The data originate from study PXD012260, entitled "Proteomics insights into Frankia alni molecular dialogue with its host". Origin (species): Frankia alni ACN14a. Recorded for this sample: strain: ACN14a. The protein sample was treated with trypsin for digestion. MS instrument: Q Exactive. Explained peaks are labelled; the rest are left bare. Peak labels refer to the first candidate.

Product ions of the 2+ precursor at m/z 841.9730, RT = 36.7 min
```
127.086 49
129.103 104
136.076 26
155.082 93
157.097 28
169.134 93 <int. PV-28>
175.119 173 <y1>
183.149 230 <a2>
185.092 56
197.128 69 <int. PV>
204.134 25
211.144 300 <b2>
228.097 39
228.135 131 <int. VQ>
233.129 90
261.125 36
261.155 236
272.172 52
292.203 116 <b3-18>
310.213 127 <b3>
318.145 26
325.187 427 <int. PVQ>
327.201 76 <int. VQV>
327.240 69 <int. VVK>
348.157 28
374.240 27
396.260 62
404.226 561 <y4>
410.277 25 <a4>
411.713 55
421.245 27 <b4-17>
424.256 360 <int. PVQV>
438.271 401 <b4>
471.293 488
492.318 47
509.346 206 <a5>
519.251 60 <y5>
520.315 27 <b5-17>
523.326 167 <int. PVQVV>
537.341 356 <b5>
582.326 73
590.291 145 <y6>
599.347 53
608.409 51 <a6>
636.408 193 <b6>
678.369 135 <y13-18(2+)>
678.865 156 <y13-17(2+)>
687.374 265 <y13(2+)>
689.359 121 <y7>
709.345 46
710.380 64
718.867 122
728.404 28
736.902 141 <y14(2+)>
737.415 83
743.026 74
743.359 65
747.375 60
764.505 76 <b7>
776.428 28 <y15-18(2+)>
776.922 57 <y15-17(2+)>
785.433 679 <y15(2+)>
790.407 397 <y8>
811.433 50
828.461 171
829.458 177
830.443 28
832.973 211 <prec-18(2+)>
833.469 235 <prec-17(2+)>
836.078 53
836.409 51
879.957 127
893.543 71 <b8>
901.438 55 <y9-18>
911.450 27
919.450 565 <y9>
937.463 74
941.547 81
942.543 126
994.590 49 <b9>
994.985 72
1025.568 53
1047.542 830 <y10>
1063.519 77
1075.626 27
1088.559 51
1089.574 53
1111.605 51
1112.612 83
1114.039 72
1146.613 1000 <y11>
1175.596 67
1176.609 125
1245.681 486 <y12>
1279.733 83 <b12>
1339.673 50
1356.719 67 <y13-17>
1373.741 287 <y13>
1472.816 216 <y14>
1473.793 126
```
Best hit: LPVQVVKETVADSAAR
Probability: 0.99
Other candidates: none
Precursor error: -2.9 ppm
Matched intensity: 72%
Bonds covered: 13 of 15
Protein match: Stress-inducible protein putative adenine nucleotide-binding domain (FRAAL4243, Q0RHY8)
Position in protein: 239-254
Protein's organism: Frankia alni
Observed mass: 1681.931 Da
Probable co-eluting peptide: STGPYSM[+15.9949]ITQQPLGGK, charge 2, m/z 840.92; its peaks: y2 204.134, y3 261.155, y4 374.240, y5 471.293, y6 599.347, y8 828.461, y9 941.547